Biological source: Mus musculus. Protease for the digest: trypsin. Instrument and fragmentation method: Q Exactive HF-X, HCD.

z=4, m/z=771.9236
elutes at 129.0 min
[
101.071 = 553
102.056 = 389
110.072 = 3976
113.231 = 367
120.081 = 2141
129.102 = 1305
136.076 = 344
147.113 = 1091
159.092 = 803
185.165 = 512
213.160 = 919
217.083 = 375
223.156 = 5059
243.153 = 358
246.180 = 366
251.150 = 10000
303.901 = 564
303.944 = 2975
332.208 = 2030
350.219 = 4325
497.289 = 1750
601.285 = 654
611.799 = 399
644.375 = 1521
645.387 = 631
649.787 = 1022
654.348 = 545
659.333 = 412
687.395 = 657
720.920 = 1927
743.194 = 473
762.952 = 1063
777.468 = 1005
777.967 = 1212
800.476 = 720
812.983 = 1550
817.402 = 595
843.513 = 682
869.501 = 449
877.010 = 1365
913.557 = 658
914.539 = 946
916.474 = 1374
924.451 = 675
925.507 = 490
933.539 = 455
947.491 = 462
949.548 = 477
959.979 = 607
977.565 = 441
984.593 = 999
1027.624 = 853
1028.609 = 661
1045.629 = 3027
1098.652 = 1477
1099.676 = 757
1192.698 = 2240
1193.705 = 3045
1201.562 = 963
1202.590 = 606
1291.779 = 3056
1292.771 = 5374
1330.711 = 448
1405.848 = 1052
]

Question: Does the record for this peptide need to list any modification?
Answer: Negative.

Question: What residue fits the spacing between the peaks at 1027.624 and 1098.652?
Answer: The gap equals 71.028 and corresponds to alanine (A), which has a residue mass of 71.037.

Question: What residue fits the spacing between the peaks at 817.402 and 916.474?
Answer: The separation is 99.072, consistent with valine (V) at residue mass 99.068.

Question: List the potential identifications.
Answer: FFNHLSAVSESIQALGWVALAAKPGPFVK
Probability correct: 0.99

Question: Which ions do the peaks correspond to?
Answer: y1 (147.113), y2 (246.180), y6 (644.375), y8 (843.513), y9 (914.539), y10 (1027.624), y11 (1098.652), y14^2 (720.920), y15^2 (777.468), y16^2 (812.983), y17^2 (877.010), y18^2 (933.539), b5 (659.333), b7 (817.402), b8 (916.474), y1-H2O (129.102), b11-H2O (1201.562), b11-H2O^2 (601.285), Imm-Q (101.071), Imm-E (102.056), Imm-H (110.072), Imm-F (120.081), Imm-W (159.092), y15^2 iso1 (777.967)
Likely also present: HLVFPLLEFLSVK, 2+, precursor 771.46. Ions: b2 (251.150), b3 (350.219), b4 (497.289), b8 (949.548), y9 (1045.629), y10 (1192.698)